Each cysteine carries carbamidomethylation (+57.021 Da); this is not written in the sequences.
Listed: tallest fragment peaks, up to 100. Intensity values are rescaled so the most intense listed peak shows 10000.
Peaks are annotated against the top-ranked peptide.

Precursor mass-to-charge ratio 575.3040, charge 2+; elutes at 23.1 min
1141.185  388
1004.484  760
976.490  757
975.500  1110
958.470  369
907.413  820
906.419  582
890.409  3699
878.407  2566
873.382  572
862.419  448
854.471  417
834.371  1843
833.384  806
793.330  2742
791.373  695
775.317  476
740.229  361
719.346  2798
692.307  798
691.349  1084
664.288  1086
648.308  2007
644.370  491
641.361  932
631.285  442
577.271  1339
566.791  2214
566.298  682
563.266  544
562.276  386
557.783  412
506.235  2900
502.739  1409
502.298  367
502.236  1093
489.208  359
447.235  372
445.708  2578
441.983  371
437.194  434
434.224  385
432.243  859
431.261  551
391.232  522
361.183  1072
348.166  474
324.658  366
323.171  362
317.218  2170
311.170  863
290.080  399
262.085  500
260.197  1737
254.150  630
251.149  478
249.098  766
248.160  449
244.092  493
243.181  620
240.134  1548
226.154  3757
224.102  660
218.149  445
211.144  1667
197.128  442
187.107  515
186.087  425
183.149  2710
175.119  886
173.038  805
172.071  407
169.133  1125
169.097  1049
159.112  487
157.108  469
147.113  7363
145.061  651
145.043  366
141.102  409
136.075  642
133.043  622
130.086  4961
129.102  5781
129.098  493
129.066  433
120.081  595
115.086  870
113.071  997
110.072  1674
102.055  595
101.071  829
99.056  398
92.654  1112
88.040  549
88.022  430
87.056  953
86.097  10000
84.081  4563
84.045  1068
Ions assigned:
y1 147.113
y2 260.197
y3 317.218
y4 431.261
y5 502.298
y7 644.370
b4 506.235
b5 577.271
b6 648.308
b6++ 324.658
b7 719.346
b8 833.384
b9 890.409
b9++ 445.708
y1-H2O 129.102
y1-NH3 130.086
b4-NH3 489.208
b6-NH3 631.285
b9-NH3 873.382
b9-NH3++ 437.194
a7 691.349
a9 862.419
prec-H2O++ 566.298
prec-NH3++ 566.791
internal NG 172.071
internal AN 186.087
imm K-NH3 84.081
imm L/I 86.097
imm N 87.056
imm D 88.040
imm F 120.081
Shortlist:
1) RFSDAAANGIK - 99%
Calculated monoisotopic mass: 1148.5938 Da | Error: -0.3 ppm | Backbone bonds with an ion: 7 of 10 | From protein: Zgc:152830 (zgc:152830, A0A671U9K6) | Taxon: Sparus aurata | Stretches of unproven order: R1-D4

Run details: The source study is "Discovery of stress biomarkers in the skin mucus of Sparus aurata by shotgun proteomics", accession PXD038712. The sample was prepared from Sparus aurata. The sample: material: skin mucus; treatment: hypoxia. Digestion was done with trypsin. Source instrument: Q Exactive.